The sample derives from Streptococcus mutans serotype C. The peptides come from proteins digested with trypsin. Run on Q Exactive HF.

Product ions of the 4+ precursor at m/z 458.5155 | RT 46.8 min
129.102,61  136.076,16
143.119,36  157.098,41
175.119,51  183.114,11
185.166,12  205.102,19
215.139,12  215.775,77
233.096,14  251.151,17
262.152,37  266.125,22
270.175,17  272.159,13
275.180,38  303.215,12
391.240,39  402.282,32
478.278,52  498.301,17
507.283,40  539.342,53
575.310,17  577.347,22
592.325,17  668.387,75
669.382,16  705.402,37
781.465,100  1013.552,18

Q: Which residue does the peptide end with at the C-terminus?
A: R, arginine.

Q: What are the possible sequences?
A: {"VLHQVAGLTMLEHVKR": 0.99}

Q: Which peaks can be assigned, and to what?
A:
mz,ion
175.119,y1
185.166,a2
205.102,int TM-CO
215.139,int LT
233.096,int TM
251.151,int LH
266.125,int HQ
270.175,y4(2+)
272.159,int GLT
303.215,y2
391.240,y6(2+)
402.282,y3
478.278,b4
507.283,y8(2+)
539.342,y4
577.347,b5
592.325,y10(2+)
668.387,y5
705.402,b7
781.465,y6
1013.552,y8

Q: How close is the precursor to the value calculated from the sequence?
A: Calculated m/z 458.5147 implies an error of +1.7 ppm.

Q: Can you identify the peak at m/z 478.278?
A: m/z 478.278 is due to b4, that is, the first 4 residues (VLHQ), charge 1+.